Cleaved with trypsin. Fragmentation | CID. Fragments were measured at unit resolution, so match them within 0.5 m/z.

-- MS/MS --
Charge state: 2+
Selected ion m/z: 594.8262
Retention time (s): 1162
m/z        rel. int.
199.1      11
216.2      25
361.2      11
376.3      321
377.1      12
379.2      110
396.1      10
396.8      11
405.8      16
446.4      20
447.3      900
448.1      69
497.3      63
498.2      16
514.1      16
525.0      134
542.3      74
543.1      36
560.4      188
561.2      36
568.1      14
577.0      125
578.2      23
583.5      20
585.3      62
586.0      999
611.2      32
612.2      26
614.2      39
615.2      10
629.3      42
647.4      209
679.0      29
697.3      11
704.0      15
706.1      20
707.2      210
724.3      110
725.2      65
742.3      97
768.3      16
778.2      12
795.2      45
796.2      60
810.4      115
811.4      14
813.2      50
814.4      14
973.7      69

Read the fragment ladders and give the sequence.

The precursor, m/z 594.8262 with charge state 2+, has neutral mass 1187.638 Da.

y ions: C-terminus first, starting mass water plus a proton (19.018):
y1 376.3: +357.3 = K(+229.16)
y2 447.3: +71.0 = A
y3 560.4: +113.1 = L/I
y4 647.4: +87.0 = S
y5 810.4: +163.0 = Y
y6 973.7: +163.3 = Y
Taking the last y ion from MH+ leaves 214.9 = a gap, perhaps N + T, or Q + S

In the b series, reading runs from the N-terminus and begins at a proton (1.007):
b2 216.2: +215.2 = a gap, perhaps N + T, or Q + S
b3 379.2: +163.0 = Y
b5 629.3: +250.1 = a gap, perhaps H + L/I, or S + Y
b6 742.3: +113.0 = L/I
b7 813.2: +70.9 = A
Spacing between the final b ion and MH+ minus water: 357.4 = K(+229.16)

Together the steps give (215.2 Da)YYSLAK[+229.1629], with each open stretch written as its mass. L is written for L/I.

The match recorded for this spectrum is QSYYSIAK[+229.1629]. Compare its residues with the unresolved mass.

QS accounts for the 215.2 gap (calc. 215.091).
Total: 1187.639 Da calculated, 1187.638 Da from the precursor.

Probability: 99%
Fragment ions: [(216.2, "b2+"), (376.3, "y1+"), (379.2, "b3+"), (447.3, "y2+"), (448.1, "y2+ M+1"), (525.0, "b4-NH3+"), (560.4, "y3+"), (586.0, "prec-H2O++"), (611.2, "b5-H2O+"), (629.3, "b5+"), (647.4, "y4+"), (724.3, "b6-H2O+"), (742.3, "b6+"), (795.2, "b7-H2O+"), (810.4, "y5+"), (811.4, "y5+ M+1"), (813.2, "b7+"), (814.4, "b7+ M+1"), (973.7, "y6+")]